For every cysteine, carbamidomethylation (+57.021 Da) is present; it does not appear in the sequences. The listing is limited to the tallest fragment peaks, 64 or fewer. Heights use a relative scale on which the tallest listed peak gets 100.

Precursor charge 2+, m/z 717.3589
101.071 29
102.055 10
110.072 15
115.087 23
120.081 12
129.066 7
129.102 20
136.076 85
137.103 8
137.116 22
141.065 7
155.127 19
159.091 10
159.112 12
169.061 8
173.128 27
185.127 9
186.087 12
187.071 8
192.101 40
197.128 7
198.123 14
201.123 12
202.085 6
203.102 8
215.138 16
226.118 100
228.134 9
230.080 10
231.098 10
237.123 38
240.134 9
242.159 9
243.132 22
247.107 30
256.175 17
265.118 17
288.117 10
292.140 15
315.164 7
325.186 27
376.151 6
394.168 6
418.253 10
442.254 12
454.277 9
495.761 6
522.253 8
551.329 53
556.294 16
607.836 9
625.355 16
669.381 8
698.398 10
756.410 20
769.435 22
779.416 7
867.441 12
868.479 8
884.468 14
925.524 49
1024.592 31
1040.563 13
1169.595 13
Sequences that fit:
#1 YTEGVQSLNWTK(+8.01): confident
Chemical formula: C58[13C]6H96N14[15N]2O21; Precursor error: -3.2 ppm; Matched intensity: 36%; Bond coverage: 9 of 11; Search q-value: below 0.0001; Protein match: FACT complex subunit SPT16 (SUPT16H, Q9Y5B9); Residues: 893-904; Protein's organism: Homo sapiens; Order taken from the database: Y1-T2, G4-V5
Annotation:
101.071  Imm-Q
102.055  Imm-E
136.076  Imm-Y
137.116  y1-H2O
155.127  y1
159.091  Imm-W
237.123  a2
247.107  b2-H2O
256.175  y2
265.118  b2
288.117  internal-TEG
315.164  internal-VQS
376.151  b3-H2O
442.254  y3
556.294  y4
669.381  y5
756.410  y6
867.441  y7-NH3
884.468  y7
1040.563  y9
1169.595  y10

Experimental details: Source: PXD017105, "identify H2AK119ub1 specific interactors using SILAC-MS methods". Derived from Homo sapiens. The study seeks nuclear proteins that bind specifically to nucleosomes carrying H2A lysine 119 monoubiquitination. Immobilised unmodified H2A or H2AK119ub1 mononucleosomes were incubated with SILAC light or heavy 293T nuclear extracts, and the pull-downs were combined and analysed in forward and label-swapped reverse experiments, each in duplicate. Sample conditions: strain: HEK293T; material: nuclear extract pull-down; extract: mononucleosome pull-down, in-gel digest; bait: H2AK119ub1 mononucleosome and unmodified H2A mononucleosome mixed. Digestion of the proteins employed trypsin. The measurements used Q Exactive as the mass spectrometer and HCD for fragmentation.